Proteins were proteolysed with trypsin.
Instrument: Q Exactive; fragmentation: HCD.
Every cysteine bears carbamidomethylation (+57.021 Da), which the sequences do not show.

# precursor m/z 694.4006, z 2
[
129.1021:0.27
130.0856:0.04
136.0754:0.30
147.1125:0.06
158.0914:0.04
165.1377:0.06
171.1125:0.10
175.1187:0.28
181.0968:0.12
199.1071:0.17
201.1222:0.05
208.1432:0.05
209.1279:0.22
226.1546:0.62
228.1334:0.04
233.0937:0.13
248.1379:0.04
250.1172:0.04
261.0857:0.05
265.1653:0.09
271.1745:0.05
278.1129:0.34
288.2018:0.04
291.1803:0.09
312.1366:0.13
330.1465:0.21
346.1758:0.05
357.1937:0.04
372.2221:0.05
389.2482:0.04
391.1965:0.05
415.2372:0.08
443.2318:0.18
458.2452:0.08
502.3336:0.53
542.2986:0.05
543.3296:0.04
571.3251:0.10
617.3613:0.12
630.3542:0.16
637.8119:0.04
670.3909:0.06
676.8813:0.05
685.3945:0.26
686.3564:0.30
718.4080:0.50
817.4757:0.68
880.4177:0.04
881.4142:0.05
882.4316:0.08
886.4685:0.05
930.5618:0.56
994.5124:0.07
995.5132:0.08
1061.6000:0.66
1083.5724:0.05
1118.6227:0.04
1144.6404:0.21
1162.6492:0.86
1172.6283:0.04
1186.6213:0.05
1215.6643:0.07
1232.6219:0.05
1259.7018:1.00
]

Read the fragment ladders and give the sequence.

The precursor is at m/z 694.4006, its charge is 2+, and its neutral mass is 1386.787 Da.

Reading from the C-terminal end, the y series starts at water plus a proton (19.018):
y1 175.1187: +156.1009 = R
y2 288.2018: +113.0831 = L/I
y3 389.2482: +101.0464 = T
y4 502.3336: +113.0854 = L/I
y5 617.3613: +115.0277 = D
y6 718.4080: +101.0467 = T
y7 817.4757: +99.0677 = V
y8 930.5618: +113.0861 = L/I
y9 1061.6000: +131.0382 = M
y10 1162.6492: +101.0492 = T
y11 1259.7018: +97.0526 = P
What is left from the last y ion to MH+: 128.09 = K

b series, reading in from the N-terminus, initial value a proton (1.007):
b2 226.1546: +225.1473 = a gap that could be K + P
b4 458.2452: +232.0906 = a gap that could be M + T
b5 571.3251: +113.0799 = L/I
b6 670.3909: +99.0658 = V
b8 886.4685: +216.0776 = a gap that could be D + T, or E + S

Matched peptide: KPTMLVTDLTLR. Calculated mass: 1386.790 Da. Telling L from I takes more than these masses.

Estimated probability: 99%
Fragment annotation:
158.0914	y1-NH3
171.1125	internal-PT-CO
175.1187	y1
181.0968	internal-PT-H2O
199.1071	internal-PT
201.1222	internal-VT
208.1432	b2-H2O
209.1279	b2-NH3
226.1546	b2
233.0937	internal-TM
271.1745	y2-NH3
288.2018	y2
312.1366	internal-PTM-H2O
330.1465	internal-PTM
346.1758	internal-TML
372.2221	y3-NH3
389.2482	y3
443.2318	internal-PTML
458.2452	b4
502.3336	y4
542.2986	internal-PTMLV
543.3296	a5
571.3251	b5
617.3613	y5
630.3542	y11^2+
670.3909	b6
685.3945	parent-H2O^2+
718.4080	y6
817.4757	y7
886.4685	b8
930.5618	y8
1061.6000	y9
1083.5724	b10-NH3
1144.6404	y10-H2O
1162.6492	y10
1259.7018	y11